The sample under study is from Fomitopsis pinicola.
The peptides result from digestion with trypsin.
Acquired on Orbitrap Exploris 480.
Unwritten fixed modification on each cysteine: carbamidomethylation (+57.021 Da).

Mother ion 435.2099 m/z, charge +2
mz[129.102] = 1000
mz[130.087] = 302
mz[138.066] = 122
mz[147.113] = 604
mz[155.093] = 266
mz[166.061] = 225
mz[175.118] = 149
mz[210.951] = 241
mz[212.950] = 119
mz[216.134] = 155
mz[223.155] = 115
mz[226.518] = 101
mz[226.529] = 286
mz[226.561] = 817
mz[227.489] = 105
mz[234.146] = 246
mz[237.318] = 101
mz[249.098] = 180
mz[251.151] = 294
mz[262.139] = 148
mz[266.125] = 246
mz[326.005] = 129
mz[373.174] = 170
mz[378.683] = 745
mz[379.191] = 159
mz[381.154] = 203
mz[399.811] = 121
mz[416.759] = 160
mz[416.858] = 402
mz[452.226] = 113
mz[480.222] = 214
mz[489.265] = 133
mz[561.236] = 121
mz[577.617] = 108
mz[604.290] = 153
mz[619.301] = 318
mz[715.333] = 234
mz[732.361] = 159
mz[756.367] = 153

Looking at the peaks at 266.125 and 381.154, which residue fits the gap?
The spacing of 115.029 matches aspartate (D), whose residue mass is 115.027.

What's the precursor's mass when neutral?
868.405 Da, from (m/z − 1.00728) × 2.

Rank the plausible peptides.
HQDVQDK
Est. probability: 0.99

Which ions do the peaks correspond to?
- y1-18, 129.10
- y1, 147.11
- y1-17, 130.09
- b2, 266.13
- y6-17, 715.33
- b4, 480.22
- b3, 381.15
- b2-17, 249.10
- y3-17, 373.17
- y6, 732.36
- y5, 604.29
- y2, 262.14
- y4, 489.27
- a4, 452.23

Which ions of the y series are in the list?
y1, y2, y4, y5 and y6.